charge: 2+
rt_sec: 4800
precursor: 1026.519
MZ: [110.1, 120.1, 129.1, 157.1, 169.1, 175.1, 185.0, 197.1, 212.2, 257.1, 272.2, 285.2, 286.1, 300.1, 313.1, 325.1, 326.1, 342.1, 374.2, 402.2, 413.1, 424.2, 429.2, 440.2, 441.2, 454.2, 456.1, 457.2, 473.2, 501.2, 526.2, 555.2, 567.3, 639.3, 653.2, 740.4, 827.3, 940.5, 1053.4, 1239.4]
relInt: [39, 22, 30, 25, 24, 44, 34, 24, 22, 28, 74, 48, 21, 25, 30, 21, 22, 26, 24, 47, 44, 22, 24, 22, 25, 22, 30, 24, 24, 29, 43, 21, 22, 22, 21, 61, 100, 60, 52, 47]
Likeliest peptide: DDNGVAQLWLISPQGGEPR, highly likely
Theoretical neutral mass: 2051.0072 Da
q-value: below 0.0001
Measured neutral mass: 2051.023 Da
Assignments: 157.1 [y1-H2O], 175.1 [y1], 272.2 [y2], 374.2 [a4], 402.2 [b4], 440.2 [y4-H2O], 441.2 [y4-NH3], 473.2 [a5], 501.2 [b5], 555.2 [b6-NH3], 740.4 [y7], 827.3 [y8], 940.5 [y9], 1053.4 [y10], 1239.4 [y11]

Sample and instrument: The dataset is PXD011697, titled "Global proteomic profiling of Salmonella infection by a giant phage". organism=Salmonella phage SPN3US. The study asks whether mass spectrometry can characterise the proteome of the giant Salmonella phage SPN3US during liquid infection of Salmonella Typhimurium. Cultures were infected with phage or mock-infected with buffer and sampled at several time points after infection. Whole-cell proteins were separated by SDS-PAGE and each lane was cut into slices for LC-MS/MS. Conditions of this sample: material: cells; medium: M9CA medium with glucose. The protein sample was treated with trypsin for digestion. Recorded on Orbitrap Fusion Lumos. MS2 resolution: low (0.5 m/z tolerance).